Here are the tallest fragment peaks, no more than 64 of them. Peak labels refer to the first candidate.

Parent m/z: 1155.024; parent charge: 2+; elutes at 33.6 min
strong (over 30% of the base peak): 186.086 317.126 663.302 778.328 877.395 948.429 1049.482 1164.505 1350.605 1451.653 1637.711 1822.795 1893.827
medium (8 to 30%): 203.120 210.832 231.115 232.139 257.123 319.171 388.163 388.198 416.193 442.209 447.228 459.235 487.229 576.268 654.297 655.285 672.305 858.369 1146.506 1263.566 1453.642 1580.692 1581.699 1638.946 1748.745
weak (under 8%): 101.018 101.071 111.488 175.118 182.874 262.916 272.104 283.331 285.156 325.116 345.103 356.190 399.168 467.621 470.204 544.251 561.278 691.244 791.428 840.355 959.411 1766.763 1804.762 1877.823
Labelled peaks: y1 at 175.118, y2 at 232.139, y3 at 319.171, y4 at 447.228, y5 at 576.268, y6 at 663.302, y7 at 778.328, y8 at 877.395, y9 at 948.429, y10 at 1049.482, y11 at 1164.505, y12 at 1263.566, y13 at 1350.605, y14 at 1451.653, y15 at 1580.692, y16 at 1637.711, y18 at 1822.795, y19 at 1893.827, b2 at 186.086, b3 at 317.126, b4 at 416.193, b5 at 487.229, b6 at 544.251, b7 at 672.305, b9 at 858.369, b10 at 959.411, y17-NH3 at 1748.745, b4-NH3 at 399.168, b5-NH3 at 470.204, b7-H2O at 654.297, b7-NH3 at 655.285, b9-H2O at 840.355, a4 at 388.198, a5 at 459.235, precursor-NH3++ at 1146.506, int MV-CO at 203.120, int MV at 231.115, int AGQ at 257.123, int VAGQ at 356.190, imm Q at 101.071, y15 13C at 1581.699
Top hit: GQMVAGQGETSVDTAVDSEQSGR, probability 99%
PTMs: none | Molecular formula: C90H149N29O40S | Explained intensity: 87% | Cleavages seen: 21 of 22 | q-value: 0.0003 | Protein match: NADH dehydrogenase [ubiquinone] iron-sulfur protein 4, mitochondrial (LOC116296806, A0A6P8I6V3) | Order not fixed by the main ion series: G1-Q2

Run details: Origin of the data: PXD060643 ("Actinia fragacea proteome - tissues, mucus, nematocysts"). Species of origin: Actinia fragacea. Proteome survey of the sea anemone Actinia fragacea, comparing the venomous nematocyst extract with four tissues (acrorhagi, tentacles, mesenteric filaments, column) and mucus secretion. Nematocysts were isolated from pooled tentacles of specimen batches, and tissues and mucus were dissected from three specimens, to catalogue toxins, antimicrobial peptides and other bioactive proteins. Sample conditions: extract: SDT buffer protein extract, trypsin digest. The protein sample was treated with trypsin for digestion. Acquisition instrument: Q Exactive HF.